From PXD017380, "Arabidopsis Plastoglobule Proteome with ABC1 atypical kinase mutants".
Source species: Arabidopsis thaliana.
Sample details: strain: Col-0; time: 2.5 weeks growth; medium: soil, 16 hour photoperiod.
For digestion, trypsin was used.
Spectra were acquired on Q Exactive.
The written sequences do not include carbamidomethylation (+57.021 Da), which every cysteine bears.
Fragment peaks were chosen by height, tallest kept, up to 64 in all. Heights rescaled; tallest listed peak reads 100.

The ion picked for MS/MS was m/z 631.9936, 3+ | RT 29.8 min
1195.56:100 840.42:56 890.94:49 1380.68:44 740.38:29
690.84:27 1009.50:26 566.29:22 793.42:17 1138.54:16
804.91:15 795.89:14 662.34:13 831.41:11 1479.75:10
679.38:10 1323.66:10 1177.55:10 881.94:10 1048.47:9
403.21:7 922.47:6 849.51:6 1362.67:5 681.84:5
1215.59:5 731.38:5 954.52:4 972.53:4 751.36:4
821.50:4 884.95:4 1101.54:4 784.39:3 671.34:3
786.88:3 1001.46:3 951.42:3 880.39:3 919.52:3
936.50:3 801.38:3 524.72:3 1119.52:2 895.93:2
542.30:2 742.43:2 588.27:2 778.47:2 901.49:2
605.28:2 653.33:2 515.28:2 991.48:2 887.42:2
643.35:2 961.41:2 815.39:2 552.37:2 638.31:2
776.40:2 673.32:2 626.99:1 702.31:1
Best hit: ITAEVGKGESENLYEVR
Match probability: 99%
Matched intensity: 82%; Backbone bonds with an ion: 13 of 16; Observed mass: 1892.959 Da; Peptide ends: one end was not made by the enzyme
Peak annotations: 566.29 -> y4; 679.38 -> y5; 793.42 -> y6; 922.47 -> y7; 1009.50 -> y8; 1138.54 -> y9; 1195.56 -> y10; 1323.66 -> y11; 662.34 -> y11(2+); 1380.68 -> y12; 690.84 -> y12(2+); 1479.75 -> y13; 740.38 -> y13(2+); 804.91 -> y14(2+); 840.42 -> y15(2+); 890.94 -> y16(2+); 1215.59 -> b12; 776.40 -> y6-NH3; 1177.55 -> y10-H2O; 653.33 -> y11-H2O(2+); 1362.67 -> y12-H2O; 681.84 -> y12-H2O(2+); 731.38 -> y13-H2O(2+); 795.89 -> y14-H2O(2+); 831.41 -> y15-H2O(2+); 881.94 -> y16-H2O(2+)